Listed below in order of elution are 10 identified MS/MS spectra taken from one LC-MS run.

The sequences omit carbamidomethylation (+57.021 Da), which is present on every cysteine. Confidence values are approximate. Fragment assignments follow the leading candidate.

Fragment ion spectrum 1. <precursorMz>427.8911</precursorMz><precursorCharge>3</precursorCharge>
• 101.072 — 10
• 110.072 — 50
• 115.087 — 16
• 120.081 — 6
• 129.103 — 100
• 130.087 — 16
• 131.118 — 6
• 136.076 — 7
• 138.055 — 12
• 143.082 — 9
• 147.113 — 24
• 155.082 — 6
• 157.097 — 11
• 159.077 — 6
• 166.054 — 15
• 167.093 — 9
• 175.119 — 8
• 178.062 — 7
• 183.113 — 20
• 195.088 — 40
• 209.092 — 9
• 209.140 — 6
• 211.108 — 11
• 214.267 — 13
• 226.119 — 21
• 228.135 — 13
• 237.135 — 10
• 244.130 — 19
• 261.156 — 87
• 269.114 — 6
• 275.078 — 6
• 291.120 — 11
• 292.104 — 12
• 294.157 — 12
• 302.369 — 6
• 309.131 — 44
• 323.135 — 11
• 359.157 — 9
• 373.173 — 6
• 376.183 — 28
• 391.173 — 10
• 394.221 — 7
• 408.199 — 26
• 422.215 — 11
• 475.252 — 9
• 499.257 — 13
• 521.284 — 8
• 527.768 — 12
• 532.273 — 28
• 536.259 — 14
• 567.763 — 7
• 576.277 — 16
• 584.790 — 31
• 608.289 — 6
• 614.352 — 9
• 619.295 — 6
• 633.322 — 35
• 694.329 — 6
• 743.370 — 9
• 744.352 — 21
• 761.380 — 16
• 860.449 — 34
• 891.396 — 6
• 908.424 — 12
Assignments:
y1-H2O+ 129.103
y2+ 261.156
imm. H 110.072
internal NGH 309.131
internal GH 195.088
y6+ 633.322
y8+ 860.449
y11++ 584.790
y5+ 532.273
y3+ 376.183
internal NGHV 408.199
y1+ 147.113
y7-NH3+ 744.352
y2-NH3+ 244.130
y7+ 761.380
y11-NH3++ 576.277
y1-NH3+ 130.087
y9++ 499.257
b2+ 228.135
internal GHV 294.157
y10++ 527.768
internal GV 157.097
b4+ 422.215
b2-NH3+ 211.108
imm. Q 101.072
internal HV 237.135
internal GH-CO 167.093
y3-NH3+ 359.157
y4+ 475.252
y7-H2O+ 743.370
b5+ 521.284
a4+ 394.221
internal TG 159.077
internal HV-CO 209.140
internal TGVD 373.173
First choice: LNGHVQTGVDNK [99%]
Precursor mass error: +3.2 ppm | Share of listed intensity explained: 73% | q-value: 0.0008

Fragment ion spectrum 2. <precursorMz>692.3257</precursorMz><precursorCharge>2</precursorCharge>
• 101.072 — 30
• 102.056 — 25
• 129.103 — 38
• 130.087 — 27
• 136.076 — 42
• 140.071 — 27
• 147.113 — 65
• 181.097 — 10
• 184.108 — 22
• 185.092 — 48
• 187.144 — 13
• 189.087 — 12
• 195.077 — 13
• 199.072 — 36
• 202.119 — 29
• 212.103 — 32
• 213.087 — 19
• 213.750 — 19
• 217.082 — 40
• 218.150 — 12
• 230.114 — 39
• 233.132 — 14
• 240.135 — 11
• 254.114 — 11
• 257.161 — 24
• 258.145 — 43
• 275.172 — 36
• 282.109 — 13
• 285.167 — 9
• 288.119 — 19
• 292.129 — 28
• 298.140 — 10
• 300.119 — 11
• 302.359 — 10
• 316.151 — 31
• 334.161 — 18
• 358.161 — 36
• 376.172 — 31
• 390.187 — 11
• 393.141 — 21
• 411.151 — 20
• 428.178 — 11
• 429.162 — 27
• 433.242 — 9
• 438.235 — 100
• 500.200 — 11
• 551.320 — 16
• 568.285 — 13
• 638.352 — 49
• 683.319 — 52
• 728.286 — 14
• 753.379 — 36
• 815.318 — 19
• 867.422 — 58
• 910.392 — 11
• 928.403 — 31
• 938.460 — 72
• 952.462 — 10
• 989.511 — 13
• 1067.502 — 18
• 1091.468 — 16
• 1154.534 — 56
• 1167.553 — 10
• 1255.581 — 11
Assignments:
y3+ 438.235
y8+ 938.460
y1+ 147.113
y7+ 867.422
y10+ 1154.534
p-H2O++ 683.319
y5+ 638.352
y2-NH3+ 258.145
imm. Y 136.076
internal SE 217.082
b2+ 230.114
y1-H2O+ 129.103
y6+ 753.379
y2+ 275.172
internal SE-H2O 199.072
b2-H2O+ 212.103
b9-H2O+ 928.403
internal DSI 316.151
a1+ 101.072
a2+ 202.119
internal YQ 292.129
b4-NH3+ 429.162
y1-NH3+ 130.087
imm. E 102.056
y2-H2O+ 257.161
b8-H2O+ 815.318
b2-NH3+ 213.087
internal SEA 288.119
y9+ 1067.502
b10-H2O+ 1091.468
y4+ 551.320
b7-H2O+ 728.286
internal TS 189.087
b5-NH3+ 500.200
y11+ 1255.581
b4-H2O+ 428.178
b3-NH3+ 300.119
internal DSI-H2O 298.140
First choice: QTSEANDSIYQK [99%]
Precursor mass error: +3.9 ppm | Share of listed intensity explained: 74% | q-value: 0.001

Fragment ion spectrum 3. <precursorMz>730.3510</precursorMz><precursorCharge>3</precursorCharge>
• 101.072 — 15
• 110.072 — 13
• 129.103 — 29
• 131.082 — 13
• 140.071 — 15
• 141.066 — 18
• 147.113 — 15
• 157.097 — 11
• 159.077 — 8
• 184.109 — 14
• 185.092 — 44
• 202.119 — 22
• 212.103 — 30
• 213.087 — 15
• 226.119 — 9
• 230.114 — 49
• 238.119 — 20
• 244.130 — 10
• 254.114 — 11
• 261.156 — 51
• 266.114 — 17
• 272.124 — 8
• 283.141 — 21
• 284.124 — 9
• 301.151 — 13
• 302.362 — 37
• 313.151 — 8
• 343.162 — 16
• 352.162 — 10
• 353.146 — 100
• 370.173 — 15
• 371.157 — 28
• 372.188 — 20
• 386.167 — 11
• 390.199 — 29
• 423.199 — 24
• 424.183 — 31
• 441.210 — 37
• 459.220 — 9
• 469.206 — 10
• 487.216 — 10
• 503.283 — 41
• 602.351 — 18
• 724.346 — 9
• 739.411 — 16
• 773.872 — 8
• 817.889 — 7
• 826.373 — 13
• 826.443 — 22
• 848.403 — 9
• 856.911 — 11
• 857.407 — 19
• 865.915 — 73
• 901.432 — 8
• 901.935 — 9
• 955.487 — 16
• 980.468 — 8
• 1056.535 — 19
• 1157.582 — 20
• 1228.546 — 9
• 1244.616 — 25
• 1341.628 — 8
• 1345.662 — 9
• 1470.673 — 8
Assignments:
y16++ 865.915
y2+ 261.156
b2+ 230.114
internal PS 185.092
y4+ 503.283
b5-H2O+ 441.210
b2-H2O+ 212.103
y1-H2O+ 129.103
y3+ 390.199
b4-NH3+ 371.157
y11+ 1244.616
y7+ 826.443
a2+ 202.119
b3-H2O+ 283.141
y3-H2O+ 372.188
y10+ 1157.582
y9+ 1056.535
y16-NH3++ 857.407
y5+ 602.351
internal AS-H2O 141.066
y8+ 955.487
internal SAPS 343.162
y6+ 739.411
a1+ 101.072
b2-NH3+ 213.087
y1+ 147.113
b4-H2O+ 370.173
b9-H2O+ 826.373
y2++ 131.082
imm. H 110.072
b3+ 301.151
y16-H2O++ 856.911
internal PSSN 386.167
internal PS-CO 157.097
internal PSS-H2O 254.114
y2-NH3+ 244.130
internal PSSNT 487.216
y17++ isotope 901.935
p-H2O+++ 724.346
y12+ 1345.662
b5+ 459.220
b3-NH3+ 284.124
internal AS 159.077
internal PSS 272.124
y19++ 980.468
y17++ 901.432
y14++ 773.872
First choice: QTASAPSSNTSTTESHVIENK [99%]
Precursor mass error: +3.1 ppm | Share of listed intensity explained: 73% | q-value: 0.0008 | Source protein: Biotin carboxyl carrier protein of acetyl-CoA carboxylase (JBJ86_08630, A0AAN5PHR1)

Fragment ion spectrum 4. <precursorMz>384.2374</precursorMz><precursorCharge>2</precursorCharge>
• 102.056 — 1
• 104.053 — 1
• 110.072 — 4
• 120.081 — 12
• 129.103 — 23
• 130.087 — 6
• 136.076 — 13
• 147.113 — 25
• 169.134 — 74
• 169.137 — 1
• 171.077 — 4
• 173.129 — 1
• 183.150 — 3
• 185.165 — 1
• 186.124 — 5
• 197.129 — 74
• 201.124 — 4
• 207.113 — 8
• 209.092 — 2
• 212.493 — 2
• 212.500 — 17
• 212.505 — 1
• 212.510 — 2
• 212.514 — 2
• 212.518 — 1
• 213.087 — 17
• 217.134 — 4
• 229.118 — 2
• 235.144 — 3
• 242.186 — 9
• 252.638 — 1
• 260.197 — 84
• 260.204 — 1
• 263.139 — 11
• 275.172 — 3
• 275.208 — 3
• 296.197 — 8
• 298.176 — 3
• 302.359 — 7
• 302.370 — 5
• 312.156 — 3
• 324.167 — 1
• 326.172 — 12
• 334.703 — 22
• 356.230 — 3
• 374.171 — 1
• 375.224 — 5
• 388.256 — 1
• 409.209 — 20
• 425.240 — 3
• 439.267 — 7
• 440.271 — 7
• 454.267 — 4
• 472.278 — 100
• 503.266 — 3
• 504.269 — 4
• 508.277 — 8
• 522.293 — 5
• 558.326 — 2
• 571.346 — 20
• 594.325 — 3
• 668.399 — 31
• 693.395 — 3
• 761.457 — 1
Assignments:
y4+ 472.278
y2+ 260.197
b2+ 197.129
a2+ 169.134
y6+ 668.399
y1+ 147.113
y1-H2O+ 129.103
y6++ 334.703
y5+ 571.346
internal PVPD 409.209
internal PD 213.087
internal PDI 326.172
y2-H2O+ 242.186
b5+ 508.277
b3+ 296.197
y1-NH3+ 130.087
y3+ 375.224
internal PVPDI 522.293
internal DI-CO 201.124
y4-H2O+ 454.267
internal VPD 312.156
internal VPDI 425.240
internal DI 229.118
First choice: VPVPDIK [99%]
Precursor mass error: +1.8 ppm | Share of listed intensity explained: 78% | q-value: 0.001

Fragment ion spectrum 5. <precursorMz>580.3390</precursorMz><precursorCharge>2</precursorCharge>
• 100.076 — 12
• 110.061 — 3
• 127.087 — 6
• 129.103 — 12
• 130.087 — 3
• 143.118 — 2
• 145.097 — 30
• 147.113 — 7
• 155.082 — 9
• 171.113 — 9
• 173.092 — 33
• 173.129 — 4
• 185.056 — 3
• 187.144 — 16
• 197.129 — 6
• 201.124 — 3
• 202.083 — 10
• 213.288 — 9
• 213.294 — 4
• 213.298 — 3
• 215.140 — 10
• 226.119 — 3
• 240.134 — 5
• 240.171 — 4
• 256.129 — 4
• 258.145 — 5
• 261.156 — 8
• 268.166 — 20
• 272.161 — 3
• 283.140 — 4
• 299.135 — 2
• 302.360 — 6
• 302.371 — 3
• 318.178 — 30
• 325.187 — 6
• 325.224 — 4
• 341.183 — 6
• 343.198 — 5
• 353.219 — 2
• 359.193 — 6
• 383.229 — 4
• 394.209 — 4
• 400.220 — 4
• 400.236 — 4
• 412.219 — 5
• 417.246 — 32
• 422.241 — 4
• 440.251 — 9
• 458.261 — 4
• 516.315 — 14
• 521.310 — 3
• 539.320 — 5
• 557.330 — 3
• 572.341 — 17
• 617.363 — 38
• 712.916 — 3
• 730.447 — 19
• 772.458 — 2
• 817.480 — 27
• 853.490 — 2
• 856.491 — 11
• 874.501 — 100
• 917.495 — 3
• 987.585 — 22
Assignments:
y9+ 874.501
y6+ 617.363
b2+ 173.092
y4+ 417.246
y3+ 318.178
a2+ 145.097
y8+ 817.480
y10+ 987.585
b3-H2O+ 268.166
y7+ 730.447
internal TI-CO 187.144
y5+ 516.315
y1-H2O+ 129.103
y9-H2O+ 856.491
internal TI 215.140
internal IG 171.113
b2-H2O+ 155.082
y2+ 261.156
y1+ 147.113
b4-H2O+ 325.187
internal TI-H2O 197.129
internal TIGS 359.193
b5-H2O+ 412.219
internal IGS 258.145
internal IGS-H2O 240.134
b4+ 343.198
internal SI-CO 173.129
y8-H2O++ 400.236
y4-NH3+ 400.220
internal SI 201.124
internal TIG 272.161
y1-NH3+ 130.087
internal IG-CO 143.118
First choice: ATIGSITVVGNK [99%]
Precursor mass error: +2.2 ppm | Share of listed intensity explained: 77% | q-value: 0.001

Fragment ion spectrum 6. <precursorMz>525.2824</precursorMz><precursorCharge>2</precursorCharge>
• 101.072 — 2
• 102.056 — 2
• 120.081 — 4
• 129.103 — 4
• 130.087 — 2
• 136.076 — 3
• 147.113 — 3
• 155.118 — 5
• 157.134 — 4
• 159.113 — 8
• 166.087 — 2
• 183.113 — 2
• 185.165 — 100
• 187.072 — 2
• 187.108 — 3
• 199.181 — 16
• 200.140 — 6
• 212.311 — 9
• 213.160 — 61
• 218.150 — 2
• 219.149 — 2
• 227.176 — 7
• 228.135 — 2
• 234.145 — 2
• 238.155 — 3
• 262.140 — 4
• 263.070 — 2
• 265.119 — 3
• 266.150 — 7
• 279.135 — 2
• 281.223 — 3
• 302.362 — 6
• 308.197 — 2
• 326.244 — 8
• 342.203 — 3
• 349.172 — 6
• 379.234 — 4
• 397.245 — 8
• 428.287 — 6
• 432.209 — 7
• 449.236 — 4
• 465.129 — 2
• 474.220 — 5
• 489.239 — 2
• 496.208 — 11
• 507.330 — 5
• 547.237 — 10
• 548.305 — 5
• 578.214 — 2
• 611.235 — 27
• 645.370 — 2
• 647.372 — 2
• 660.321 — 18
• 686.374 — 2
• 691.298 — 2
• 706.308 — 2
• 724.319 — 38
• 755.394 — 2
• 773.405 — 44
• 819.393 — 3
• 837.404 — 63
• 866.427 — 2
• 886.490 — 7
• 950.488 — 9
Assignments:
a2+ 185.165
y7+ 837.404
b2+ 213.160
y7-CH4SO+ 773.405
y6+ 724.319
y5+ 611.235
y6-CH4SO+ 660.321
internal LL-CO 199.181
y4+ 496.208
y5-CH4SO+ 547.237
y8+ 950.488
b3+ 326.244
internal LL 227.176
y4-CH4SO+ 432.209
y8-CH4SO+ 886.490
y3+ 349.172
y1-H2O+ 129.103
y2+ 262.140
y1+ 147.113
internal LLD 342.203
y7-H2O+ 819.393
internal DM[Oxidation]SD 465.129
internal DM[Oxidation] 263.070
y1-NH3+ 130.087
y6-H2O+ 706.308
internal LLDM[Oxidation] 489.239
First choice: VLLLDM[Oxidation]SDK [99%]
Precursor mass error: +2.7 ppm | Share of listed intensity explained: 77% | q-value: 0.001

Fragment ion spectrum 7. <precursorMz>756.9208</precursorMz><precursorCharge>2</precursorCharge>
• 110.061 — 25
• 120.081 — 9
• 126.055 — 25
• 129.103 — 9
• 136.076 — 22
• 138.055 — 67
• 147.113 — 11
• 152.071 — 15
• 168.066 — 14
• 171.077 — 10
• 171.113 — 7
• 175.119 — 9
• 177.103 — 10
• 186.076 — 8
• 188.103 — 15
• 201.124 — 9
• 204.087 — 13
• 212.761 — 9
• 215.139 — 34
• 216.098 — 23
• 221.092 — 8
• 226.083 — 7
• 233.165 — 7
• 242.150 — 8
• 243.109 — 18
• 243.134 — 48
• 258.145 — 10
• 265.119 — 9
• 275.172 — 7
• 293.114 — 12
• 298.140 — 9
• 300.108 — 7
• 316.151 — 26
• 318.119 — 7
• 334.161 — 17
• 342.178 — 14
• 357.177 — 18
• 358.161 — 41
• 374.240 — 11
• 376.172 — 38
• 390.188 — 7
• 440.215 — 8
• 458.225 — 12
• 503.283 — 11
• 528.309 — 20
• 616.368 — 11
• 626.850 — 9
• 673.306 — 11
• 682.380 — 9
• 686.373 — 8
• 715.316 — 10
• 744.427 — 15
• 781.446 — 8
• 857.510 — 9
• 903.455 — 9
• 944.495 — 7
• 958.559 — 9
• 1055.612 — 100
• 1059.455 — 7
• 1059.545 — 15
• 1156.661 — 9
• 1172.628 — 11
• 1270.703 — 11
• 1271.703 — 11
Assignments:
y9+ 1055.612
b2+ 243.134
a2+ 215.139
y9++ 528.309
b3+ 357.177
y6+ 744.427
b4+ 458.225
y3+ 374.240
y4+ 503.283
y11+ 1270.703
y1+ 147.113
y5+ 616.368
y2-NH3+ 258.145
y7+ 857.510
y1-H2O+ 129.103
y11-H2O++ 626.850
y8+ 958.559
internal PTIQLE 682.380
y10+ 1156.661
b4-H2O+ 440.215
y2+ 275.172
First choice: LENTPTIQLEVQK [99%]
Precursor mass error: +5.0 ppm | Share of listed intensity explained: 38% | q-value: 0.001
Another precursor seems to contribute: NQVIGVATGDVGIDR [z=2] - y1+ 175.119, b2+ 243.109, b3+ 342.178, y9+ 903.455, y11+ 1059.545, y12+ 1172.628, y13+ 1271.703

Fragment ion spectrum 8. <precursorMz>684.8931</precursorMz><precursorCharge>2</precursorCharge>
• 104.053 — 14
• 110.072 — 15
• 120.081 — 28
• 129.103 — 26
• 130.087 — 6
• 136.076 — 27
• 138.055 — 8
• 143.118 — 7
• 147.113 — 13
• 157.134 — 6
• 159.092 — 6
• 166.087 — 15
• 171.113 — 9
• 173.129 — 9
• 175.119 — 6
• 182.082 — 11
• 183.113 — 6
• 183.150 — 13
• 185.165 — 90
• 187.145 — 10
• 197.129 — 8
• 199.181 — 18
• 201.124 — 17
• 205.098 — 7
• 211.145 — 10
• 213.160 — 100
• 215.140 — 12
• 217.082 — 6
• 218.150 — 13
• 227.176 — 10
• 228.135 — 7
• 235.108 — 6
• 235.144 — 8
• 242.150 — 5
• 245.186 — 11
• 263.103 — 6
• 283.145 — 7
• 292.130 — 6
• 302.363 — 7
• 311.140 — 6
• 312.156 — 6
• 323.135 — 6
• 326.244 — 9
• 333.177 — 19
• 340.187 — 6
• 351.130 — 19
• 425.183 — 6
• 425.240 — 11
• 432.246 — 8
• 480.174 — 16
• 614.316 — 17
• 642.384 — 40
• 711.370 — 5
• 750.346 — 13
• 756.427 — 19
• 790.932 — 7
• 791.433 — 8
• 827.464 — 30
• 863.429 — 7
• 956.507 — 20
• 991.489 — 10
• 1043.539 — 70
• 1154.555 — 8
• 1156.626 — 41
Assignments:
b2+ 213.160
a2+ 185.165
y10+ 1043.539
y11+ 1156.626
y6+ 642.384
y8+ 827.464
y1-H2O+ 129.103
y9+ 956.507
y3+ 333.177
y7+ 756.427
internal LL-CO 199.181
y2-NH3+ 201.124
y1+ 147.113
y2+ 218.150
internal PL-CO 183.150
internal PLVD 425.240
internal LL 227.176
internal PL 211.145
b3+ 326.244
y4+ 432.246
y1-NH3+ 130.087
internal SE 217.082
First choice: VLLSEANPLVDAK [99%]
Precursor mass error: +4.1 ppm | Share of listed intensity explained: 59% | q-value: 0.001 | Source protein: Sulfate permease (sulP, A0AAQ2I661)

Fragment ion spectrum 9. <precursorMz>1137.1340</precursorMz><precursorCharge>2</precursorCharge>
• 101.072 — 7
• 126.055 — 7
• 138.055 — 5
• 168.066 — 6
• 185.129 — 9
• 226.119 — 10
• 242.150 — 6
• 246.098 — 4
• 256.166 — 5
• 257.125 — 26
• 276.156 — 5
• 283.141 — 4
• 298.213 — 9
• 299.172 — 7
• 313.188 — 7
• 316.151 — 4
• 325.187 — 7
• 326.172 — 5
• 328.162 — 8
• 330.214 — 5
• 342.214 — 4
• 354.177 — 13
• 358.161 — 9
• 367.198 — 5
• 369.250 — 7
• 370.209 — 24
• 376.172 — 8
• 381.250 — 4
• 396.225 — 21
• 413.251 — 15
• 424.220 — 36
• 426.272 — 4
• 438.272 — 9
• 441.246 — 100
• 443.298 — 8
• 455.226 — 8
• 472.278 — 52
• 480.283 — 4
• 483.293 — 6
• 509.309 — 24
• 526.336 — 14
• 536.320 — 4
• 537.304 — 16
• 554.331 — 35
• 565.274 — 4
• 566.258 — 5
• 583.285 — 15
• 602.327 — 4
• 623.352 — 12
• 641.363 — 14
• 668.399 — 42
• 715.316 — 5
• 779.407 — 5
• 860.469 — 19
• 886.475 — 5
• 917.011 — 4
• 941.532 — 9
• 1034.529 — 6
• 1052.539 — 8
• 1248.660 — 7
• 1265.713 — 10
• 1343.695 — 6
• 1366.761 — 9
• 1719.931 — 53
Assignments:
b5+ 441.246
y17+ 1719.931
y4+ 472.278
y6+ 668.399
b5-NH3+ 424.220
b6+ 554.331
b3+ 257.125
b4+ 370.209
y17++ 860.469
b6-NH3+ 537.304
internal PQQTGA 583.285
a5+ 413.251
a6+ 526.336
internal PQQ 354.177
y13+ 1265.713
internal PQ 226.119
y9+ 941.532
internal LA 185.129
internal LAI 298.213
y14+ 1366.761
internal PQQT 455.226
a2+ 101.072
internal QLA 313.188
internal GAPV 325.187
internal GQL 299.172
internal QL 242.150
y2+ 276.156
internal PVE 326.172
internal QLAI 426.272
b6-H2O+ 536.320
a4+ 342.214
y18++ 917.011
First choice: AGQLAIPQQTGAPVSSVPVPVEK [90%]
Precursor mass error: +4.7 ppm | Share of listed intensity explained: 71% | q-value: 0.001 | Source protein: Protein-export membrane protein SecG (secG, A0A1S0VIN1)

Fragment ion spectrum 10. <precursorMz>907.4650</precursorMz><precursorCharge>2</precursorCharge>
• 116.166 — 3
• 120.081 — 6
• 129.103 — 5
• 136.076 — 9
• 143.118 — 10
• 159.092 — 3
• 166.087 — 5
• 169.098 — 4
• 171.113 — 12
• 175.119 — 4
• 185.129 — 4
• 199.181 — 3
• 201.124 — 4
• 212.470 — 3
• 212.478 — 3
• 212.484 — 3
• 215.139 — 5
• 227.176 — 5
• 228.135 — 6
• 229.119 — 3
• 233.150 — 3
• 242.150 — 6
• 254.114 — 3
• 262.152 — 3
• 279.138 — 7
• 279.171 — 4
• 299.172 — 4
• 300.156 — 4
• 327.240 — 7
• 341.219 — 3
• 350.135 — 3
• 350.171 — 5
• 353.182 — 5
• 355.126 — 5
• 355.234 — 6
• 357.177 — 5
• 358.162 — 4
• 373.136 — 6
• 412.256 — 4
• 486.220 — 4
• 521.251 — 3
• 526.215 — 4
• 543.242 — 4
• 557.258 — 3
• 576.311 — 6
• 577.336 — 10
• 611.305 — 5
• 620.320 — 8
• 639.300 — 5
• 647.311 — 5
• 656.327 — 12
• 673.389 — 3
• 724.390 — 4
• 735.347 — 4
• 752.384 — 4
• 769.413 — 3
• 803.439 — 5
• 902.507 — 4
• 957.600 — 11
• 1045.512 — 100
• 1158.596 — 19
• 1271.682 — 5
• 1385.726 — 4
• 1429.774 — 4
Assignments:
y10+ 1045.512
y11+ 1158.596
b2+ 171.113
b6+ 656.327
a2+ 143.118
y6+ 620.320
internal NL 228.135
internal EEN 373.136
y12+ 1271.682
internal ENL 357.177
b6-NH3+ 639.300
internal LL 227.176
internal EEN-H2O 355.126
internal VEE 358.162
b7-NH3+ 752.384
y1+ 175.119
internal VE-CO 201.124
y7+ 735.347
internal EENL 486.220
b5-NH3+ 526.215
b5+ 543.242
y13+ 1385.726
b3+ 300.156
y2+ 262.152
internal VE 229.119
y5+ 521.251
internal NLL 341.219
internal LL-CO 199.181
b7+ 769.413
First choice: AVEENLLPNVDVAGMSR [99%]
Precursor mass error: +6.3 ppm | Share of listed intensity explained: 60% | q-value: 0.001

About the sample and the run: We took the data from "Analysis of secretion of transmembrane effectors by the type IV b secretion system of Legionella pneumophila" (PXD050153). Sample origin: Legionella pneumophila. Protease: trypsin. The instrument in this experiment was Q Exactive; ions were fragmented by HCD.